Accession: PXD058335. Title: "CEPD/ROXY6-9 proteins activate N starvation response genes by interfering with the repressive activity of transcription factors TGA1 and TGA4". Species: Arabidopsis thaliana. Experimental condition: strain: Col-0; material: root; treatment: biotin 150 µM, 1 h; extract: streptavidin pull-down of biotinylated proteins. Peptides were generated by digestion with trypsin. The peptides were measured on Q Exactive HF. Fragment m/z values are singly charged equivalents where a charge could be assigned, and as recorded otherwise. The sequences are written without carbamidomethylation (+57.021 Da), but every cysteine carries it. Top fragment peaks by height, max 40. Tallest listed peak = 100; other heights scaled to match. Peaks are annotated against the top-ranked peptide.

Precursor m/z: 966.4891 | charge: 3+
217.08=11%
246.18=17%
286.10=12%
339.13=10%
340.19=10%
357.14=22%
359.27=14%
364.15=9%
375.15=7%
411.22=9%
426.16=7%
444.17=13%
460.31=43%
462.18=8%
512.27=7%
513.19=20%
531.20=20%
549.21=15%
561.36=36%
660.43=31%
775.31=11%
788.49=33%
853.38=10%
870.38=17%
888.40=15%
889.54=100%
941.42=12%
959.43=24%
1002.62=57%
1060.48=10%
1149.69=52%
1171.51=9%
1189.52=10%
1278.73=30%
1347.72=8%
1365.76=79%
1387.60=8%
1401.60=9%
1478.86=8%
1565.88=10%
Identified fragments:
217.08	b(2)
246.18	y(2)
286.10	b(3)-H2O
340.19	PEL internal
357.14	b(4)-H2O
359.27	y(3)
364.15	SEF internal
375.15	b(4)
444.17	b(5)-H2O
460.31	y(4)
462.18	b(5)
531.20	b(6)-H2O
549.21	b(6)
561.36	y(5)
660.43	y(6)
775.31	b(8)
788.49	y(7)
870.38	b(9)-H2O
888.40	b(9)
889.54	y(8)
941.42	b(10)-H2O
959.43	b(10)
1002.62	y(9)
1060.48	b(11)
1149.69	y(10)
1171.51	b(12)-H2O
1189.52	b(12)
1278.73	y(11)
1365.76	y(12)
1401.60	b(14)-H2O
1478.86	y(13)
1565.88	y(14)
First choice: ESSASSPELATEE[+14.0157]SISEFLTQVTTLVK
Estimated confidence: probable
Modifications: methylation on E13; Formula: C125H205N29O49; Theoretical neutral mass: 2896.4441 Da; Matched intensity: 90%; Observed mass: 2896.445 Da; Residues the ladder does not order: E1-S2, S3-A4, P7-E8, V26-K27